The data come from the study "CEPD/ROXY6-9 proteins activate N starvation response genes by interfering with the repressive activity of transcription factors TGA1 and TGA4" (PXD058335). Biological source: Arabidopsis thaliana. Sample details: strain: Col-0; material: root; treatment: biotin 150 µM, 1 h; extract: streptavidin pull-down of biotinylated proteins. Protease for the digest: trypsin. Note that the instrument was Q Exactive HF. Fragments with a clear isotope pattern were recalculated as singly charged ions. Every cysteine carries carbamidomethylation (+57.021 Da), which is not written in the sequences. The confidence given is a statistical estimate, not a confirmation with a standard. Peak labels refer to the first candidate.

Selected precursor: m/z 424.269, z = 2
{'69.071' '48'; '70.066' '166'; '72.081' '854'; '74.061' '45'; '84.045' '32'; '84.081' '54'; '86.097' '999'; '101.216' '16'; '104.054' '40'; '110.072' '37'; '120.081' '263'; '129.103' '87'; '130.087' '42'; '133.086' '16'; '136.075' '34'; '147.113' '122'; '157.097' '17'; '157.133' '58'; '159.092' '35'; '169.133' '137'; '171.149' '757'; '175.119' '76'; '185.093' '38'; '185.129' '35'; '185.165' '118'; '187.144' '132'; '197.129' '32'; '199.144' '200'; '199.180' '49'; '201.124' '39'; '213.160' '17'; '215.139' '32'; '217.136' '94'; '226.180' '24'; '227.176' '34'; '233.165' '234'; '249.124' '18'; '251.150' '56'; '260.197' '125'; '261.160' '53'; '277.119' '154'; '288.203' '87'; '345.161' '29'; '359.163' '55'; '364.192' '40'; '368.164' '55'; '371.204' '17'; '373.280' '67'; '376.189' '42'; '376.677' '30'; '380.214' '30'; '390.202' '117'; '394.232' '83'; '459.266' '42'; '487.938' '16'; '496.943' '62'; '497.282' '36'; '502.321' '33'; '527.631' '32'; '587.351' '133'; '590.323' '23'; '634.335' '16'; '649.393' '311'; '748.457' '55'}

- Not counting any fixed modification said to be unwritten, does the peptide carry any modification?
  Nope.

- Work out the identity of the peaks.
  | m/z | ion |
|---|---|
| 72.081 | Imm-V |
| 84.045 | Imm-E-H2O |
| 84.081 | Imm-K-NH3 |
| 86.097 | Imm-L/I |
| 120.081 | Imm-F |
| 129.103 | y1-H2O+ |
| 130.087 | y1-NH3+ |
| 147.113 | y1+ |
| 171.149 | a2+ |
| 199.144 | b2+ |
| 199.180 | int(IL-CO) |
| 227.176 | int(IL) |
| 249.124 | int(FE-CO) |
| 260.197 | y2+ |
| 277.119 | int(FE) |
| 373.280 | y3+ |
| 376.189 | int(VFE) |
| 390.202 | int(FEI) |
| 502.321 | y4+ |
| 649.393 | y5+ |
| 748.457 | y6+ |

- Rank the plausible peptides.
  VVFEILK
Confidence: very high

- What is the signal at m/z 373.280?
  The annotation at m/z 373.280 is y3+, which stands for the last 3 residues (ILK), charge 1+.

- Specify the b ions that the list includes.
  b2.